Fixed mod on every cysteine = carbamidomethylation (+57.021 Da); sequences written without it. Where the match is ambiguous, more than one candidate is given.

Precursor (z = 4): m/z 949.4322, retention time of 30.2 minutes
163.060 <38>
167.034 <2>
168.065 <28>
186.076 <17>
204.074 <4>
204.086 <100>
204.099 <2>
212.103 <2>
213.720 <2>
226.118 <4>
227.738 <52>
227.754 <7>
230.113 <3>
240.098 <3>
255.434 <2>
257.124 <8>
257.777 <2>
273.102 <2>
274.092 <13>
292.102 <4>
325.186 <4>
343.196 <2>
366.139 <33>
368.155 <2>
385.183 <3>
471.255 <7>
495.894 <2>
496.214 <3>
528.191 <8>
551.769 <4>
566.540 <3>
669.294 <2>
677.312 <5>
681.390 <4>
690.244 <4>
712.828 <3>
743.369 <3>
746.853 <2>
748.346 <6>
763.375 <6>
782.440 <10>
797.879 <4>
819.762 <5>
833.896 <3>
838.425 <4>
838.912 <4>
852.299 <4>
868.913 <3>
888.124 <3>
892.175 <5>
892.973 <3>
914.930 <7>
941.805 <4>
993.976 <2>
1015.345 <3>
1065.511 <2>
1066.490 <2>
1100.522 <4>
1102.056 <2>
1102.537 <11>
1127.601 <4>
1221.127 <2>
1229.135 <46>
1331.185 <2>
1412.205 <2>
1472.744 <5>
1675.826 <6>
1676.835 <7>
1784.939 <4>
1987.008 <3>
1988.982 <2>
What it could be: {"ITQQPLTPASQVNLTCQVQK with an N-glycan of about 1541 Da, composition not settled": "probable"}
What each peak is:
ion	m/z
ox HexNAc-2H2O	168.065
ox HexNAc-H2O	186.076
ox HexNAc	204.086
internal-TQ-H2O	212.103
internal-QP	226.118
internal-TQ	230.113
internal-QQ	257.124
b3-H2O	325.186
b3	343.196
ox HexHexNAc	366.139
b4	471.255
ox Hex2HexNAc	528.191
b6	681.390
y6	763.375
b7	782.440
Y1(3+)	819.762
Y0(2+)	1127.601
Y1(2+)	1229.135
y13	1472.744

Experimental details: Peptides were generated by digestion with trypsin. MS/MS fragmentation: HCD.